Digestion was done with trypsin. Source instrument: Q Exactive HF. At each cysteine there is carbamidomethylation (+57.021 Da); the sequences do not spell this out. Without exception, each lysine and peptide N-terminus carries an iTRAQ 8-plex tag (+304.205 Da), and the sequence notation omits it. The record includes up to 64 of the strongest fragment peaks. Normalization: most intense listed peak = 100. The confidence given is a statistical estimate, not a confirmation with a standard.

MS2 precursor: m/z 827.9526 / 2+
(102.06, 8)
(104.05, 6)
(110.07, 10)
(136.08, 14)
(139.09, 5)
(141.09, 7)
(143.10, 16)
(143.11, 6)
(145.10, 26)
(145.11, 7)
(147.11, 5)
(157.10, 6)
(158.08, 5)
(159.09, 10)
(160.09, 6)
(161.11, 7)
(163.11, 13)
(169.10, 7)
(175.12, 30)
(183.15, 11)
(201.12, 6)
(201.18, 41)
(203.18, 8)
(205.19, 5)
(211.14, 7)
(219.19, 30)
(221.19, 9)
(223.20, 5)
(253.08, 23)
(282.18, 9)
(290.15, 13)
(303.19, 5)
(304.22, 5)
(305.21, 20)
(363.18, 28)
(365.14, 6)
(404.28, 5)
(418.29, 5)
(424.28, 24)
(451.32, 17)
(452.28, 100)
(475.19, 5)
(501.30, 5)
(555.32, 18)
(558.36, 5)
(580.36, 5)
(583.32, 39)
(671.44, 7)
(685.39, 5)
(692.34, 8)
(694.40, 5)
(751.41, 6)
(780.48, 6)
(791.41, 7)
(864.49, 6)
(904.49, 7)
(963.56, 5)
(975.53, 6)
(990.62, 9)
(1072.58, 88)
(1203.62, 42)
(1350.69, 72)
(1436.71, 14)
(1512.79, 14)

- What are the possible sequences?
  {"FMPALVTVEGMR": "99%"}

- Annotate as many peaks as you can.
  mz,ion
102.06,imm(E)
104.05,imm(M)
169.10,internal-PA
175.12,y1
201.12,internal-VT
282.18,internal-PAL
363.18,y3
424.28,a1
452.28,b1
475.19,y4-NH3
555.32,a2
583.32,b2
692.34,y6
751.41,b4
791.41,y7
864.49,b5
904.49,y8
963.56,b6
975.53,y9
1072.58,y10
1203.62,y11

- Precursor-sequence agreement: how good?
  Against the calculated m/z of 827.9517, the error is +1.0 ppm.

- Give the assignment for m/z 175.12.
  m/z 175.12 is identified as y1, representing the last residue (R), charge 1+.